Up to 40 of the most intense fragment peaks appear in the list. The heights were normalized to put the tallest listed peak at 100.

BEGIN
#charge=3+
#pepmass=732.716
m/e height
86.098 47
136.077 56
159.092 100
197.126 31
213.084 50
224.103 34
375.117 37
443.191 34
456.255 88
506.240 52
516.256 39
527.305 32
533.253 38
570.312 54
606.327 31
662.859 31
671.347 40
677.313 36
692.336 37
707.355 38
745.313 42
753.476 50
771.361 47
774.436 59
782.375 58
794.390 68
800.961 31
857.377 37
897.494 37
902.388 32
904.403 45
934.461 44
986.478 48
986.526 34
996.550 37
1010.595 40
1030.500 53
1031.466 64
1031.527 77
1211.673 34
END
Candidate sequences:
#1 (pyro)-QINQEYLISQVEGHQVSLK: 90%
Mods: cyclisation to pyroglutamate on the N-terminus
Molecular formula: C97H154N26O32
Share of listed intensity explained: 17%
Bonds covered: 5 of 18
Source protein: EKC/KEOPS complex subunit TPRKB (TPRKB, Q9Y3C4)
Precursor neutral mass: 2195.126 Da
Stretches of unproven order: Q1-I2, N3-L7, S9-Q10, E12-K19
Annotated peaks: 86.098 -> immonium L/I | 136.077 -> immonium Y | 197.126 -> a2 | 606.327 -> y11 2+ | 662.859 -> y12 2+ | 897.494 -> y8 | 986.526 -> y17 2+ | 996.550 -> y9

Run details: The sample under study is from Homo sapiens. Deep one-shot shotgun proteome profiling of an adult human dermal fibroblast cell line using a two-meter monolithic silica C18 capillary column without prefractionation. Triplicate measurements were merged to build a customised protein database for a project on iPS cells. Proteins were proteolysed with trypsin. The mass spectrometer used for acquisition was TripleTOF 5600.